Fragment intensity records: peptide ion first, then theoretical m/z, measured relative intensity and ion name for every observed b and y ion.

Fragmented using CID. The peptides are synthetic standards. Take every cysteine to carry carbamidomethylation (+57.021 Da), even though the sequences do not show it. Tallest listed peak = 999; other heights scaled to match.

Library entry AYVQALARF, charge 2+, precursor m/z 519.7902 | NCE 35
BEGIN PEAKS
166.086=96 y1
235.108=97 b2
289.176=20 y5²⁺
322.187=55 y2
334.176=68 b3
353.206=9 y6²⁺
393.224=128 y3
402.740=146 y7²⁺
437.251=999 b8²⁺
462.235=44 b4
484.272=13 y8²⁺
506.309=90 y4
533.272=39 b5
577.346=115 y5
646.356=114 b6
705.404=132 y6
717.393=35 b7
804.473=95 y7
873.494=192 b8
END PEAKS

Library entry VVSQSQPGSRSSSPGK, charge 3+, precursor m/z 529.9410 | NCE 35
BEGIN PEAKS
199.144=75 b2
204.134=1 y2
281.645=1 y6²⁺
286.176=16 b3
301.187=3 y3
359.696=1 y7²⁺
388.219=1 y4
403.212=7 y8²⁺
414.235=23 b4
431.723=2 y9²⁺
475.251=2 y5
480.249=90 y10²⁺
501.267=10 b5
513.770=10 b10²⁺
544.278=22 y11²⁺
557.286=2 b11²⁺
562.283=2 y6
587.794=237 y12²⁺
600.802=2 b12²⁺
629.325=10 b6
644.318=6 b13²⁺
651.823=98 y13²⁺
695.339=999 y14²⁺
718.384=1 y7
721.355=9 b15²⁺
726.378=2 b7
744.874=38 y15²⁺
783.400=2 b8
805.416=9 y8
870.432=1 b9
959.490=2 y10
1087.549=1 y11
1200.597=1 b12
END PEAKS

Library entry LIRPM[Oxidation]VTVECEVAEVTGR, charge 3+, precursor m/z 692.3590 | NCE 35
BEGIN PEAKS
227.175=71 b2
232.140=172 y2
281.153=13 y5²⁺
314.186=28 b5²⁺
316.672=71 y6²⁺
333.188=272 y3
366.206=15 y7²⁺
383.277=95 b3
414.244=37 b7²⁺
430.727=59 y8²⁺
432.257=299 y4
480.329=67 b4
510.743=207 y9²⁺
528.299=604 b9²⁺
561.299=641 y5
575.264=204 y10²⁺
608.315=92 b10²⁺
624.798=145 y11²⁺
627.365=314 b5
632.336=619 y6
672.836=420 b11²⁺
675.322=999 y12²⁺
722.370=256 b12²⁺
726.433=39 b6
731.405=235 y7
757.889=339 b13²⁺
798.374=145 y14²⁺
822.410=272 b14²⁺
827.481=153 b7
860.447=232 y8
871.944=512 b15²⁺
924.951=239 y16²⁺
926.549=55 b8
981.493=83 y17²⁺
1020.478=132 y9
1055.592=86 b9
1149.521=38 y10
1215.622=10 b10
1248.589=28 y11
1344.665=19 b11
END PEAKS

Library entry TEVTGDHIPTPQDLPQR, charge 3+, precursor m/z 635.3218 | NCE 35
BEGIN PEAKS
231.098=221 b2
257.161=4 y4²⁺
303.178=5 y2
330.166=74 b3
370.664=7 b7²⁺
400.230=145 y3
427.206=1 b8²⁺
427.230=668 y7²⁺
431.214=39 b4
475.733=12 b9²⁺
477.754=15 y8²⁺
488.235=11 b5
513.314=113 y4
526.256=149 b10²⁺
526.280=149 y9²⁺
574.783=10 b11²⁺
582.822=13 y10²⁺
603.262=22 b6
628.341=109 y5
651.352=14 y11²⁺
696.326=74 b13²⁺
708.865=16 y12²⁺
737.376=179 y13²⁺
740.321=27 b7
752.868=97 b14²⁺
756.400=53 y6
787.900=507 y14²⁺
801.394=7 b15²⁺
837.434=999 y15²⁺
853.405=258 b8
853.453=258 y7
865.423=10 b16²⁺
901.955=7 y16²⁺
950.458=8 b9
954.500=14 y8
1051.505=273 b10
1051.553=273 y9
1148.558=1 b11
1164.637=2 y10
1276.617=1 b12
1391.644=1 b13
1504.728=3 b14
1673.861=1 y15
END PEAKS